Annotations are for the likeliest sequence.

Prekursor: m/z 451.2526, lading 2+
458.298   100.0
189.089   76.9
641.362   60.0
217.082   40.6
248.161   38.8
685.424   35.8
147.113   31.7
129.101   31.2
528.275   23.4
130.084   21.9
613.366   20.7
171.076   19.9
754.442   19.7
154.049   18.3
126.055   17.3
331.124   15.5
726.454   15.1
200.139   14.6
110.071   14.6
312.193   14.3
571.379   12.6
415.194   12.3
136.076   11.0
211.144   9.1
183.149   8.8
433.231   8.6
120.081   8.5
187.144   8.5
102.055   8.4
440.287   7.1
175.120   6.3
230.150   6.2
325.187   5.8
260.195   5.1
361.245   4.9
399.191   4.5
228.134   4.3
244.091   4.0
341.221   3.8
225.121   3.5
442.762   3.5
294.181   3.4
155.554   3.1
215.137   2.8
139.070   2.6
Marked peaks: {"458.298": "y4", "189.089": "a2", "217.082": "b2", "248.161": "y2", "685.424": "y6", "147.113": "y1", "129.101": "y1-H2O", "130.084": "y1-NH3", "331.124": "b3", "200.139": "NI-CO internal", "312.193": "PIT internal", "571.379": "y5", "211.144": "IP internal", "183.149": "IP-CO internal", "187.144": "IT-CO internal", "102.055": "immonium E", "440.287": "y4-H2O", "230.150": "y2-H2O", "325.187": "NIP internal", "361.245": "y3", "228.134": "NI internal", "244.091": "EN internal", "294.181": "PIT-H2O internal", "215.137": "IT internal"}
Best candidate: SENIPITK, confident, 99%
PTMs: none | Formula: C39H68N10O14 | Theoretical neutral mass: 900.4916 Da | Precursor mass error: -1.1 ppm | Matched intensity: 64%

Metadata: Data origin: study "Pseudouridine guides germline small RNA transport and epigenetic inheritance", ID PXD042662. Species of origin: Arabidopsis thaliana. Recorded for this sample: extract: anti-GFP immunoprecipitation. The peptides come from proteins digested with trypsin. Source instrument: Orbitrap Exploris 480.